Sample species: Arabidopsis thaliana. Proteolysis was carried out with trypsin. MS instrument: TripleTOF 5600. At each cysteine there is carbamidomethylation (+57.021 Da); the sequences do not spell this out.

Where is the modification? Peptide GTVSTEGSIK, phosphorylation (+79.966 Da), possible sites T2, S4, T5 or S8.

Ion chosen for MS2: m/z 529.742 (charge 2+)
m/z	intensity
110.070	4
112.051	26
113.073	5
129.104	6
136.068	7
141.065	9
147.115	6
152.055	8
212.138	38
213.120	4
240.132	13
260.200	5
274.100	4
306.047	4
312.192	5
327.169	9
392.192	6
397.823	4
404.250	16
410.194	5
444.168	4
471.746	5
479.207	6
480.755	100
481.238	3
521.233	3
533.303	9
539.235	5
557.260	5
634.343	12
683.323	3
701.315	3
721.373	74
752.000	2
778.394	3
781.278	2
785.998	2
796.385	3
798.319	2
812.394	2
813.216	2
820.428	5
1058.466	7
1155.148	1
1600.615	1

The evidence from y7 at 721.373 and y8 at 820.428 fits T2 and not S4. y6 at 634.343, y7 at 721.373 and y8 at 820.428 will fit T2 but will not fit T5. Placement on T2 fits y4 at 404.250, y6 at 634.343 and y7 at 721.373; placement on S8 does not. The residue carrying it is T2: GT(+79.97)VSTEGSIK.

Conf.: confident
Peak labels: [(129.104, "y1-H2O"), (141.065, "b2-H3PO4"), (147.115, "y1"), (240.132, "b3-H3PO4"), (260.200, "y2"), (327.169, "b4-H3PO4"), (404.250, "y4"), (480.755, "prec-H3PO4 2+"), (521.233, "prec-NH3 2+"), (533.303, "y5"), (557.260, "b6-H3PO4"), (634.343, "y6"), (701.315, "b8-H3PO4"), (721.373, "y7"), (781.278, "b8-H2O"), (820.428, "y8")]